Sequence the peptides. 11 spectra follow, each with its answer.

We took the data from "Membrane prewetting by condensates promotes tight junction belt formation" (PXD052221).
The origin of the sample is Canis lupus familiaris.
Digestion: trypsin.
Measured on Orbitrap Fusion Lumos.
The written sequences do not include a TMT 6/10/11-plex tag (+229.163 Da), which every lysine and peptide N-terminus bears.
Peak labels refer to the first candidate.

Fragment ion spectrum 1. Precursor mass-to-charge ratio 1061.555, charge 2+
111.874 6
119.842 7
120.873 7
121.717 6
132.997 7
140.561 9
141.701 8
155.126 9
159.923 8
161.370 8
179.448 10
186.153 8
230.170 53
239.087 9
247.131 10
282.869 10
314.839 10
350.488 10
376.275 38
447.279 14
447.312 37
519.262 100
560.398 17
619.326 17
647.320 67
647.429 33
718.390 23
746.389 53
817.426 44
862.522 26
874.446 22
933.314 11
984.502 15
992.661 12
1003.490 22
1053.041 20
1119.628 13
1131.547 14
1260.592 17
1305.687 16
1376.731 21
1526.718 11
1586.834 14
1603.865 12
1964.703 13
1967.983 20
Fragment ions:
- 376.275: y1+
- 447.312: y2+
- 560.398: y3+
- 647.429: y4+
- 862.522: y6+
- 1119.628: y8+
- 1305.687: y10+
- 1376.731: y11+
- 519.262: b3+
- 647.320: b4+
- 746.389: b5+
- 817.426: b6+
- 874.446: b7+
- 1003.490: b8+
- 1131.547: b9+
- 1260.592: b10+
- 1586.834: y13-NH3+
- 619.326: a4+
- 718.390: a5+
- 1053.041: parent-NH3++
- 230.170: whole tag
What it could be:
- SSDQVAGEQEQSSLAK 0.99
PTMs: only the fixed ones
Explained intensity: 73%
Cleavages seen: 12 of 15
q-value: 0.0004

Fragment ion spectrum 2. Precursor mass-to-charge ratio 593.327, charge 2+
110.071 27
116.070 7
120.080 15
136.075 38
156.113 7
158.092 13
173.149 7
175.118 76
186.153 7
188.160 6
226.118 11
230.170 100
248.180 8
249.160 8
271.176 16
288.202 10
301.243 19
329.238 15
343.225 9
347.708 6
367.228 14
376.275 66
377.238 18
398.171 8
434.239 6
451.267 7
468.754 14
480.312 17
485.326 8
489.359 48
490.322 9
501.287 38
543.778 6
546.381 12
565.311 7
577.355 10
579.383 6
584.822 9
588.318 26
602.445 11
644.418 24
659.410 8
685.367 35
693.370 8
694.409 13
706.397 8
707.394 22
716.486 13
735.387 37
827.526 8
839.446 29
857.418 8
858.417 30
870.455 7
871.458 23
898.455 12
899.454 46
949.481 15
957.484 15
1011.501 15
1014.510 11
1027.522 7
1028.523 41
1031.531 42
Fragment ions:
- 175.118: y1+
- 288.202: y2+
- 451.267: y3+
- 685.367: y5+
- 857.418: y7+
- 329.238: b1+
- 501.287: b3+
- 588.318: b4+
- 735.387: b5+
- 898.455: b6+
- 158.092: y1-NH3+
- 271.176: y2-NH3+
- 434.239: y3-NH3+
- 301.243: a1+
- 707.394: a5+
- 870.455: a6+
- 398.171: int SFY
- 120.080: Imm-F
- 136.075: Imm-Y
- 230.170: whole tag
What it could be:
- VGDSFYIR 0.99
PTMs: only the fixed ones
Explained intensity: 42%
Cleavages seen: 6 of 7
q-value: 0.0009

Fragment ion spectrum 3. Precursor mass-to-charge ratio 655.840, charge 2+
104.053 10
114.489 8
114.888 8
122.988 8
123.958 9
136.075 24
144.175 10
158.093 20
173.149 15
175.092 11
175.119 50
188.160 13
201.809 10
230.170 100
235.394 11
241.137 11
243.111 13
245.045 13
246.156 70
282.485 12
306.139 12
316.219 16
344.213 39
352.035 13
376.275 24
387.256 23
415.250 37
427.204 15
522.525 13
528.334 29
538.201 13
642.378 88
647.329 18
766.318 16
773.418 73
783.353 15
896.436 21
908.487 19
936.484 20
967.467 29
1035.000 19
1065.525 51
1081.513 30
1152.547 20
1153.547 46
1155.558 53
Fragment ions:
- 175.119: y1+
- 246.156: y2+
- 783.353: y6+
- 896.436: y7+
- 967.467: y8+
- 344.213: b1+
- 415.250: b2+
- 528.334: b3+
- 642.378: b4+
- 773.418: b5+
- 936.484: b6+
- 1065.525: b7+
- 158.093: y1-NH3+
- 766.318: y6-NH3+
- 316.219: a1+
- 387.256: a2+
- 908.487: a6+
- 647.329: parent-NH3++
- 538.201: int NMYE
- 104.053: Imm-M
- 136.075: Imm-Y
- 230.170: whole tag
What it could be:
- NALNMYEAR 0.99
PTMs: only the fixed ones
Explained intensity: 66%
Cleavages seen: 8 of 8
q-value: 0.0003

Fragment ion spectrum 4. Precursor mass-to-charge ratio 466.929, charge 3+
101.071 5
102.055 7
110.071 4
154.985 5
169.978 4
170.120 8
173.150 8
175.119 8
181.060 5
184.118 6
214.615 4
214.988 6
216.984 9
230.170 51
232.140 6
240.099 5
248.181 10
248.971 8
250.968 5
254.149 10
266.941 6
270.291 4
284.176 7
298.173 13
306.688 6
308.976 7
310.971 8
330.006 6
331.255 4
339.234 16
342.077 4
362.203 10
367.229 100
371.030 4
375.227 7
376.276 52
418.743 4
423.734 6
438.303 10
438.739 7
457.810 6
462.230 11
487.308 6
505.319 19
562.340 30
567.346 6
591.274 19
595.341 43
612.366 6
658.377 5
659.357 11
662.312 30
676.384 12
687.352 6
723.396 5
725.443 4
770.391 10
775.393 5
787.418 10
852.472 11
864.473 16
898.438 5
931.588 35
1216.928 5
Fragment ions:
- 376.276: y1+
- 505.319: y2+
- 562.340: y3+
- 676.384: y4+
- 367.229: b1+
- 184.118: b1++
- 595.341: b3+
- 298.173: b3++
- 723.396: b4+
- 362.203: b4++
- 487.308: y2-H2O+
- 658.377: y4-H2O+
- 659.357: y4-NH3+
- 787.418: y5-NH3+
- 339.234: a1+
- 438.303: a2+
- 567.346: a3+
- 101.071: Imm-Q
- 102.055: Imm-E
- 110.071: Imm-H
- 230.170: whole tag
What it could be:
- HVEQNGEK 0.99
PTMs: only the fixed ones
Explained intensity: 55%
Cleavages seen: 6 of 7
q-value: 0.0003

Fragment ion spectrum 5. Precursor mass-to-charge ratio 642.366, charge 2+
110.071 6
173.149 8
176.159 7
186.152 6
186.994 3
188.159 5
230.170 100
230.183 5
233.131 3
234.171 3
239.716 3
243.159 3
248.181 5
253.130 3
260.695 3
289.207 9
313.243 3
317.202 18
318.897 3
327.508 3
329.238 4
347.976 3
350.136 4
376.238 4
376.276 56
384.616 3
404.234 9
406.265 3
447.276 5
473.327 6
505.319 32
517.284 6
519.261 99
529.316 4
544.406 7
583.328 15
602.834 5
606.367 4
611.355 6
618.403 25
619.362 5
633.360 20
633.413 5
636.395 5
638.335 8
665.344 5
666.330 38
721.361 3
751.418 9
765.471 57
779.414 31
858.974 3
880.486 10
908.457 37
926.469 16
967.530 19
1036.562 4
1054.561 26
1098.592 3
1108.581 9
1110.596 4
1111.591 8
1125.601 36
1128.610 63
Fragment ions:
- 376.276: y1+
- 505.319: y2+
- 618.403: y3+
- 765.471: y4+
- 967.530: y6+
- 317.202: b1+
- 404.234: b2+
- 519.261: b3+
- 666.330: b4+
- 779.414: b5+
- 908.457: b6+
- 289.207: a1+
- 376.238: a2+
- 638.335: a4+
- 751.418: a5+
- 633.360: parent-H2O++
- 350.136: int SDF
- 230.170: whole tag
What it could be:
- SSDFLEK 0.99
PTMs: only the fixed ones
Explained intensity: 62%
Cleavages seen: 6 of 6
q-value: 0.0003

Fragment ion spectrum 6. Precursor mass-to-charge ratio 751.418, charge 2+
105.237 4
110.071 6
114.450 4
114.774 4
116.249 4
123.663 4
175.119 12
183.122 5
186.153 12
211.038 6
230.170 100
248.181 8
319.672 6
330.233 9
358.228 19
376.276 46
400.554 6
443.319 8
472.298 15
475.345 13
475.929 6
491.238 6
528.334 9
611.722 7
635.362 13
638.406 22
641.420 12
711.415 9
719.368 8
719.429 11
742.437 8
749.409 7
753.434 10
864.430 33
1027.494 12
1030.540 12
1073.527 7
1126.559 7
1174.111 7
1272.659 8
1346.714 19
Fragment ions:
- 376.276: y1+
- 475.345: y2+
- 638.406: y3+
- 753.434: y4+
- 1030.540: y6+
- 472.298: b2+
- 635.362: b3+
- 749.409: b4+
- 864.430: b5+
- 1027.494: b6+
- 1126.559: b7+
- 230.170: whole tag
What it could be:
- ELYNDYVK 0.99
PTMs: only the fixed ones
Explained intensity: 55%
Cleavages seen: 6 of 7
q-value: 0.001
Protein match: URB2 ribosome biosis homolog (URB2, A0A8C0PZ90)

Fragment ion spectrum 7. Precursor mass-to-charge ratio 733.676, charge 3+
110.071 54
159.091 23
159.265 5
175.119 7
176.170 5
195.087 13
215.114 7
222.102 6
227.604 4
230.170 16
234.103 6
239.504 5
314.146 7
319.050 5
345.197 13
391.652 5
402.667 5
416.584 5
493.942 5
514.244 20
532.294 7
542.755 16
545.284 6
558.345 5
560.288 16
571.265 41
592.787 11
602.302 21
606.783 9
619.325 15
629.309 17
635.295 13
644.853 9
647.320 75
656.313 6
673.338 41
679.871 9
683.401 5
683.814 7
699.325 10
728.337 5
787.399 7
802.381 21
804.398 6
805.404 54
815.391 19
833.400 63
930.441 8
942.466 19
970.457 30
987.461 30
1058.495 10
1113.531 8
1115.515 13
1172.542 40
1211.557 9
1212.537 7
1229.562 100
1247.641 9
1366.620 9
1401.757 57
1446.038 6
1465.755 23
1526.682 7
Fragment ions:
- 175.119: y1+
- 545.284: y5+
- 602.302: y6+
- 673.338: y7+
- 802.381: y8+
- 930.441: y9+
- 987.461: y10+
- 1058.495: y11+
- 1115.515: y12+
- 1172.542: y13+
- 1229.562: y14+
- 1366.620: y15+
- 683.814: y15++
- 345.197: b1+
- 560.288: b3+
- 647.320: b4+
- 833.400: b5+
- 970.457: b6+
- 514.244: b7++
- 542.755: b8++
- 571.265: b9++
- 606.783: b10++
- 635.295: b11++
- 699.325: b12++
- 1526.682: b13+
- 215.114: y2-NH3+
- 656.313: y7-NH3+
- 1211.557: y14-H2O+
- 629.309: b4-H2O+
- 815.391: b5-H2O+
- 532.294: a3+
- 619.325: a4+
- 805.404: a5+
- 942.466: a6+
- 195.087: int HG
- 314.146: int GQQ
- 110.071: Imm-H
- 159.091: Imm-W
- 230.170: whole tag
What it could be:
- DQSSWHGGGAGQEAGGQQGR 0.99
PTMs: only the fixed ones
Explained intensity: 80%
Cleavages seen: 15 of 19
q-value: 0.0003

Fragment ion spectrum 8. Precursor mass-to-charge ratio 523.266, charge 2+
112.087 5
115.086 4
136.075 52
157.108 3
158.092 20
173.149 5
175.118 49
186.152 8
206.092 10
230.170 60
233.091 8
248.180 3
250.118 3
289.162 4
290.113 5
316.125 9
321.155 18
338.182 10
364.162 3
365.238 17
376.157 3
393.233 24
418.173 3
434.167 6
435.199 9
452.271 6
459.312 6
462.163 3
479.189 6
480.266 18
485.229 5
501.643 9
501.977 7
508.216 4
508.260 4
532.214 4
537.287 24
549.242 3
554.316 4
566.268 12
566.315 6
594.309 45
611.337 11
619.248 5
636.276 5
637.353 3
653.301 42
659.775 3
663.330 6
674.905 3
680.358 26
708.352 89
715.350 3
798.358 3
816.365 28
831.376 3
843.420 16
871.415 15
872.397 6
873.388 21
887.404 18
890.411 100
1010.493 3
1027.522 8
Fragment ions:
- 175.118: y1+
- 338.182: y2+
- 566.268: y5+
- 653.301: y6+
- 393.233: b1+
- 480.266: b2+
- 537.287: b3+
- 594.309: b4+
- 708.352: b5+
- 871.415: b6+
- 157.108: y1-H2O+
- 158.092: y1-NH3+
- 321.155: y2-NH3+
- 435.199: y3-NH3+
- 549.242: y5-NH3+
- 636.276: y6-NH3+
- 365.238: a1+
- 452.271: a2+
- 566.315: a4+
- 680.358: a5+
- 843.420: a6+
- 316.125: int SGGN
- 112.087: Imm-R-NH3
- 136.075: Imm-Y
- 230.170: whole tag
What it could be:
- YSGGNYR 0.99
PTMs: only the fixed ones
Explained intensity: 63%
Cleavages seen: 6 of 6
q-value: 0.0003
Protein match: RNA-binding protein 3 (RBM3, A0A8C0T898)

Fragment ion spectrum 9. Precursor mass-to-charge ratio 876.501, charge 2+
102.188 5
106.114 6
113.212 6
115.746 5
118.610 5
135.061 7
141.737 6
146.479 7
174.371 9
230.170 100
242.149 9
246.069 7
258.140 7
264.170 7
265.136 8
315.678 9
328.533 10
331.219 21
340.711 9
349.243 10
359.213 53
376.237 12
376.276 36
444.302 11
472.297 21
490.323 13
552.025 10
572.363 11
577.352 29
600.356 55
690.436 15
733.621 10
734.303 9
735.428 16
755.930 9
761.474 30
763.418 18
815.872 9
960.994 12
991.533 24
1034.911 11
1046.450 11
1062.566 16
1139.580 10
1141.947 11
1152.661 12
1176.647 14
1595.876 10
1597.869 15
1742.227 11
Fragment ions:
- 376.276: y1+
- 490.323: y2+
- 577.352: y3+
- 690.436: y4+
- 761.474: y5+
- 359.213: b1+
- 472.297: b2+
- 600.356: b3+
- 763.418: b4+
- 991.533: b6+
- 1062.566: b7+
- 331.219: a1+
- 444.302: a2+
- 572.363: a3+
- 735.428: a4+
- 242.149: int LQ
- 230.170: whole tag
What it could be:
- ELQYIDAISNK 0.99
PTMs: only the fixed ones
Explained intensity: 62%
Cleavages seen: 9 of 10
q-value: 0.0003
Protein match: BAR/IMD domain-containing adapter protein 2 (BAIAP2, A0A8P0TFW9)

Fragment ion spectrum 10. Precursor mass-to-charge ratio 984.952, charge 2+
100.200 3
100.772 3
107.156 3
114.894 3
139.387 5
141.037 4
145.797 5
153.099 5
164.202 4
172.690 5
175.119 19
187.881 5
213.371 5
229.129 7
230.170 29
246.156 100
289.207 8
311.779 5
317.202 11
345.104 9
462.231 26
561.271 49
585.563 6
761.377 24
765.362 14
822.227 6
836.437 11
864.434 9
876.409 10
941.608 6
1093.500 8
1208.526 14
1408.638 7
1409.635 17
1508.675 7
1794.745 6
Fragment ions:
- 175.119: y1+
- 246.156: y2+
- 462.231: y4+
- 761.377: y7+
- 876.409: y8+
- 1408.638: y13+
- 317.202: b1+
- 561.271: b3+
- 765.362: b5+
- 864.434: b6+
- 1093.500: b8+
- 1208.526: b9+
- 229.129: y2-NH3+
- 289.207: a1+
- 836.437: a6+
- 345.104: int NDD
- 230.170: whole tag
What it could be:
- SEDFGVNDDLADTDAR 0.99
PTMs: only the fixed ones
Explained intensity: 78%
Cleavages seen: 9 of 15
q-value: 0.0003

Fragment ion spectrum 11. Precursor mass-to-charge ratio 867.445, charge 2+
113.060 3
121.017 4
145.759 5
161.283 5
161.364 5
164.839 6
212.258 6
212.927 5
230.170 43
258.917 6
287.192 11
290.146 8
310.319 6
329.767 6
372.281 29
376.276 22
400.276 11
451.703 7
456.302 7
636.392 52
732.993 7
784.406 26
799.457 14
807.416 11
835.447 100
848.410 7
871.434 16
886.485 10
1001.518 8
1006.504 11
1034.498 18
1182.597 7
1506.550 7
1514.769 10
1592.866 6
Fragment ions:
- 376.276: y1+
- 636.392: y3+
- 799.457: y4+
- 886.485: y5+
- 1001.518: y6+
- 287.192: b1+
- 400.276: b2+
- 848.410: b6+
- 784.406: b6-CH4SO+
- 871.434: b7-CH4SO+
- 1034.498: b8-CH4SO+
- 372.281: a2+
- 835.447: parent-CH4SO++
- 230.170: whole tag
What it could be:
- GIM[Oxidation]GEDSYPYK 0.99
PTMs: oxidation on M3
Explained intensity: 73%
Cleavages seen: 7 of 10
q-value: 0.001